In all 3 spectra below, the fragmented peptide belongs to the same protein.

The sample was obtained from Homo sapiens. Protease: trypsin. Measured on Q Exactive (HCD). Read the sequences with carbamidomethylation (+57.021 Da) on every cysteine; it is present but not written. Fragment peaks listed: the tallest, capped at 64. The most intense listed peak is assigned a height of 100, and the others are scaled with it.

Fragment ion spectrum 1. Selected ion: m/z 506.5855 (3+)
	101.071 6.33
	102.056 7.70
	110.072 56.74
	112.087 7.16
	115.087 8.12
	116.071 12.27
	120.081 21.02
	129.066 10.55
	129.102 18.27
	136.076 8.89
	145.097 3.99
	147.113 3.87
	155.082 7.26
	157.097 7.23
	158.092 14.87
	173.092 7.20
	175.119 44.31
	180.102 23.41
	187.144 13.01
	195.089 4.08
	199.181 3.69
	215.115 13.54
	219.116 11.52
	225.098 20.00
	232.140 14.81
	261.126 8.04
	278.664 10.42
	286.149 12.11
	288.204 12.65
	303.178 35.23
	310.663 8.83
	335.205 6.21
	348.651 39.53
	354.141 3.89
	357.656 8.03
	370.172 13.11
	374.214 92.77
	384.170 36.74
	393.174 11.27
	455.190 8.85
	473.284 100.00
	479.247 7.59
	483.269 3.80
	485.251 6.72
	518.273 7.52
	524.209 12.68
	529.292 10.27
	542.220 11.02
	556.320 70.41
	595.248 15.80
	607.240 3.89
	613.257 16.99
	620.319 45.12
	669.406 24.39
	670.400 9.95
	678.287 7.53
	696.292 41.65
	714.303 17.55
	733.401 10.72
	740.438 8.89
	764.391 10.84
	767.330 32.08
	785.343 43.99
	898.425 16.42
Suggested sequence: HSETSATALM(ox)VAAGR
Estimated probability: 99%
Other candidates: none close
Annotation: y1 175.119, y2 232.140, y3 303.178, y4 374.214, y5 473.284, y6 620.319, y6++ 310.663, y7 733.401, b2 225.098, b3 354.141, b4 455.190, b5 542.220, b6 613.257, b7 714.303, b7++ 357.656, b8 785.343, b8++ 393.174, b9 898.425, y1-NH3 158.092, y2-NH3 215.115, y3-NH3 286.149, y6-CH4SO 556.320, y6-CH4SO++ 278.664, y7-CH4SO 669.406, y8-CH4SO 740.438, b5-H2O 524.209, b6-H2O 595.248, b7-H2O 696.292, b7-H2O++ 348.651, b8-H2O 767.330, b8-H2O++ 384.170, parent-CH4SO+++ 485.251, int AG-CO 101.071, int AG 129.066, int AT-CO 145.097, int AT-H2O 155.082, int AT 173.092, int LM(ox) 261.126, imm E 102.056, imm H 110.072, imm R-NH3 112.087

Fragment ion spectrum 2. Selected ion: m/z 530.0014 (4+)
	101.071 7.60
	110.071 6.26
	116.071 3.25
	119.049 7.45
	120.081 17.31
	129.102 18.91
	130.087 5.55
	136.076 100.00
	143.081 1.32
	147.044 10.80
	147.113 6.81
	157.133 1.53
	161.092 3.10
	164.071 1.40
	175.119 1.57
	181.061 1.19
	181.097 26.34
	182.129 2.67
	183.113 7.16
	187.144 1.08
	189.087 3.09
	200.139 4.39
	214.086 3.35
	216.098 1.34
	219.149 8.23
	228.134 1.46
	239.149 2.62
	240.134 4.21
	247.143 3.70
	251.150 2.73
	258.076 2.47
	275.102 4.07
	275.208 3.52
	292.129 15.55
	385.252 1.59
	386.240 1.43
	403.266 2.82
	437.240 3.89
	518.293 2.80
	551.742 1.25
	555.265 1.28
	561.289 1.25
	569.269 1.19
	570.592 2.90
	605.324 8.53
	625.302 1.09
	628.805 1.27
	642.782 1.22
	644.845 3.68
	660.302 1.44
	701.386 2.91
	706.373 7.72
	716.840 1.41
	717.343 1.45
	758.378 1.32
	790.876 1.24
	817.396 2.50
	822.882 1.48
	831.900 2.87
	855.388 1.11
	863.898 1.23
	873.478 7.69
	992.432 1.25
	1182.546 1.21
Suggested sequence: YQVFM(ox)LHSNM(ox)QTSDQKK
Estimated probability: 99%
Other candidates: none close
Annotation: y1 147.113, y2 275.208, y3 403.266, y4 518.293, y5 605.324, y6 706.373, y10 1182.546, y11++ 660.302, y12++ 716.840, y14++ 863.898, b2 292.129, y1-H2O 129.102, y1-NH3 130.087, y3-NH3 386.240, y14-CH4SO++ 831.900, y14-NH3++ 855.388, b2-NH3 275.102, int TS-CO 161.092, int TS 189.087, int QV-CO 200.139, int VF-CO 219.149, int QV 228.134, int VF 247.143, int LH 251.150, imm Q 101.071, imm H 110.071, imm F 120.081, imm Y 136.076, y12++ iso1 717.343

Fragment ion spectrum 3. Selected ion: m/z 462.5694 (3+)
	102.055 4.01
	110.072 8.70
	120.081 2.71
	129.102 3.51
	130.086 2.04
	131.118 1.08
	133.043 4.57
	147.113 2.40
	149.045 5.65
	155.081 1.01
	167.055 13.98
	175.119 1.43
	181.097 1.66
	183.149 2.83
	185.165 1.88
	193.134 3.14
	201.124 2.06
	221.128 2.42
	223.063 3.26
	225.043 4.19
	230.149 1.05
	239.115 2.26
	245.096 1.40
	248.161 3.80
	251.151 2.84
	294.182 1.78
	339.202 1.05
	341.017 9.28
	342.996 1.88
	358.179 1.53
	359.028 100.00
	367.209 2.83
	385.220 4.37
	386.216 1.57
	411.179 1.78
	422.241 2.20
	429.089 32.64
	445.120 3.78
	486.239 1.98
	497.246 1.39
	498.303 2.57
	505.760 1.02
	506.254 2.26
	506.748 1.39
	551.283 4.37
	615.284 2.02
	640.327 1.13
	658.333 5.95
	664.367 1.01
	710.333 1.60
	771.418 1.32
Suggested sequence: M(ox)PLQELCLHTK
Estimated probability: 99%
Other candidates: none close
Annotation: y1 147.113, y2 248.161, y3 385.220, y4 498.303, y5 658.333, y6 771.418, y6++ 386.216, b2 245.096, b3 358.179, b4 486.239, b5 615.284, y1-H2O 129.102, y1-NH3 130.086, y2-H2O 230.149, y3-H2O 367.209, y5-H2O 640.327, y8-H2O++ 505.760, y8-NH3++ 506.254, b2-CH4SO 181.097, b3-CH4SO 294.182, b4-CH4SO 422.241, b5-CH4SO 551.283, b6-CH4SO 664.367, imm E 102.055, imm H 110.072, imm C(cam) 133.043

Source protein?
3'-5' RNA helicase YTHDC2 (YTHDC2, Q9H6S0).

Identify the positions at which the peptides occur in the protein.
HSETSATALMVAAGR (503-517), YQVFMLHSNMQTSDQKK (656-672), MPLQELCLHTK (771-781).

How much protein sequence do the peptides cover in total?
3% of the sequence (43 out of 1430 residues).